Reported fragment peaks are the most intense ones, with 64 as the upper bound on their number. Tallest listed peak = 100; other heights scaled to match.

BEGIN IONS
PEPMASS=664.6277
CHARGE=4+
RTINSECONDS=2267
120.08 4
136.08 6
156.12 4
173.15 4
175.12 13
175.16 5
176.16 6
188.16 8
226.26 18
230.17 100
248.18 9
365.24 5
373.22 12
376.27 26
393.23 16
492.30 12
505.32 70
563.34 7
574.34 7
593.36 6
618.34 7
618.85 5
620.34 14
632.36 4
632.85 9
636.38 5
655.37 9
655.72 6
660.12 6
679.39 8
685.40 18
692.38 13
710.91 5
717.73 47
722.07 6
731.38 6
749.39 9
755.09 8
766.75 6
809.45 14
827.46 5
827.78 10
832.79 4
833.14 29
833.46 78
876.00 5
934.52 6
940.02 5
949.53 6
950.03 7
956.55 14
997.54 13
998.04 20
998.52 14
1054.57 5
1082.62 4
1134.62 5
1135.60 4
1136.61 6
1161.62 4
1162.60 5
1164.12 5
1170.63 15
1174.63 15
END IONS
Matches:
#1 (tmt)-YVAEIEK(tmt)EK(tmt)EEN(deam)EK(tmt), 99%
Mass error: -0.3 ppm | Bond coverage: 11 of 13 | Protein's organism: Homo sapiens | Observed mass: 2654.482 Da | Order not shown by the fragments: I5-E6, K7-E8
Fragment annotation:
* 136.08 = immonium Y
* 230.17 = tag ion
* 365.24 = a1
* 376.27 = y1
* 393.23 = b1
* 492.30 = b2
* 505.32 = y2
* 563.34 = b3
* 593.36 = b9+++
* 618.34 = y6++
* 620.34 = y3
* 636.38 = b10+++
* 655.37 = y10+++
* 660.12 = prec-H2O++++
* 679.39 = b11+++
* 692.38 = b4
* 710.91 = b8++
* 717.73 = b12+++
* 722.07 = y12+++
* 731.38 = y4-H2O
* 749.39 = y4
* 755.09 = y13+++
* 934.52 = b6

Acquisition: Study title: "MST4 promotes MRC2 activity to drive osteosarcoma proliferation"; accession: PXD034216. The material is from Homo sapiens. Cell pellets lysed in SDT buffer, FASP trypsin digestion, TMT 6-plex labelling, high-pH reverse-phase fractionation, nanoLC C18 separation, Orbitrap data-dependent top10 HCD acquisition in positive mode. Conditions of this sample: strain: SaOS-2; material: osteosarcoma cells; tmt mix: MST4 overexpression and empty vector control, three replicates each. Proteolysis: trypsin. Instrument and fragmentation method: Orbitrap Fusion, HCD.